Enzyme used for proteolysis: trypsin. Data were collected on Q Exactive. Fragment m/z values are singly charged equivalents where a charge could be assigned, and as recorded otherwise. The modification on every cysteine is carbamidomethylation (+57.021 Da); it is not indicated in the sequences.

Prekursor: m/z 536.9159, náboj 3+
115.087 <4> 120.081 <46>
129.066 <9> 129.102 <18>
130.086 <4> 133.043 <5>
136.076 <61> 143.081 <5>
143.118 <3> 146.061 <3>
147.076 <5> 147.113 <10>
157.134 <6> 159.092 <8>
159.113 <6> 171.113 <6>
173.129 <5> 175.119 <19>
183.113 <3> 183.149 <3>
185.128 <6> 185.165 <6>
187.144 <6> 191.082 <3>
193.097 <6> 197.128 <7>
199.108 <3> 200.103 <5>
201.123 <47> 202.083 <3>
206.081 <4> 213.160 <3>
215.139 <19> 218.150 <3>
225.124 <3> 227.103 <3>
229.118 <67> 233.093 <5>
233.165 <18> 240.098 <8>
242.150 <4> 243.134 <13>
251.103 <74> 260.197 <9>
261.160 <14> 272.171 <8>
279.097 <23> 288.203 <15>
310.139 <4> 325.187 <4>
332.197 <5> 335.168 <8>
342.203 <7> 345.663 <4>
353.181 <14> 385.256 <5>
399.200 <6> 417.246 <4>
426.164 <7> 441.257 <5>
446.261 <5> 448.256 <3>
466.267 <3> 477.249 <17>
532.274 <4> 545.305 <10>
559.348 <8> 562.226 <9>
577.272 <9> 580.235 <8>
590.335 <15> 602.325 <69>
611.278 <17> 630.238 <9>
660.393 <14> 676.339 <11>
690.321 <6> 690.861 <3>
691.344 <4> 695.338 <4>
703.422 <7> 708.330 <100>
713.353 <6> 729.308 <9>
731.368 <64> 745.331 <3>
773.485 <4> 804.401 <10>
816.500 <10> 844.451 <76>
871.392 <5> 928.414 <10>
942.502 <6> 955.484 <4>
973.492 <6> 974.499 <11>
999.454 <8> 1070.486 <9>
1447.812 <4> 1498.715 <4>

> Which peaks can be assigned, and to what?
{"y1 +K": 147.113, "y3 +HD": 399.200, "y3^2": 200.103, "y5 +PD": 611.278, "y6 +P": 708.330, "y7 +Y": 871.392, "y8 +G": 928.414, "y9 +A": 999.454, "y10 +A": 1070.486, "b2 +DY": 279.097, "b3 +F": 426.164, "y1-H2O": 129.102, "y1-NH3": 130.086, "y6-H2O": 690.321, "y6-H2O^2": 345.663, "a2": 251.103, "internal PPD": 310.139, "internal FLA": 332.197, "internal PPDHD": 562.226, "immonium F": 120.081, "immonium Y": 136.076}

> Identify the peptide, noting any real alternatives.
DYFLAAGYPPDHDK, almost certain, 99%

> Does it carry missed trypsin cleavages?
No missed cleavages.

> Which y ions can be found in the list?
y1, y3, y5, y6, y7, y8, y9 and y10.

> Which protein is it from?
Uncharacterized protein (NEMVEDRAFT_v1g243058, A7S5T2), residues 96 to 109; number of other genes with the same peptide: 1.